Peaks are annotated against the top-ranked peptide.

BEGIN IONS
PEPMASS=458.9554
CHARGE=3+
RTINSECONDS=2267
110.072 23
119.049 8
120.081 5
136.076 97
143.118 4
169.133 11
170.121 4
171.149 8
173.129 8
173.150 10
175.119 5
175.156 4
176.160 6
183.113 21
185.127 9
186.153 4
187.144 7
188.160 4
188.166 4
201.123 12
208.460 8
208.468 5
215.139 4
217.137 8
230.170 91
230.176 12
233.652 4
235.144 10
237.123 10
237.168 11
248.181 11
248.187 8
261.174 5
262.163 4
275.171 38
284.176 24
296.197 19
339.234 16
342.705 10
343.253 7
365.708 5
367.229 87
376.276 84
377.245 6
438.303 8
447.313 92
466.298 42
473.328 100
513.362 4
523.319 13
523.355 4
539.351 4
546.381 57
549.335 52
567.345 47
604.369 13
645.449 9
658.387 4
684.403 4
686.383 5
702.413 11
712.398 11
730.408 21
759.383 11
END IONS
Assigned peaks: y1 +K[TMT6plex] 376.276, y2 +A 447.313, y3 +V 546.381, y4 +V 645.449, b1 +[TMT6plex]-H 367.229, b2 +V 466.298, b2++ 233.652, b3 +T 567.345, b3++ 284.176, b4 +Y 730.408, b4++ 365.708, b3-H2O 549.335, b3-H2O++ 275.171, b4-H2O 712.398, a1 339.234, a2 438.303, a3 539.351, a4 702.413, int(VT-CO) 173.129, int(VT-H2O) 183.113, int(VT) 201.123, imm. H 110.072, imm. Y 136.076, cleaved tag 230.170
Putative peptide: [TMT6plex]-HVTYVVAK[TMT6plex]
Chance of being right: 0.99
Theoretical neutral mass: 1373.8437 Da
Precursor error: +0.5 ppm
Source protein: pre-rRNA 2'-O-ribose RNA methyltransferase FTSJ3 (FTSJ3, Q8IY81)
Observed mass: 1373.844 Da
Order not fixed by the main ion series: none

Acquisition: The sample is from Homo sapiens. Experimental condition: run type: fraction series; material: cells; fraction: 8. Digestion enzyme: trypsin. The measurements used Q Exactive HF as the mass spectrometer and HCD for fragmentation.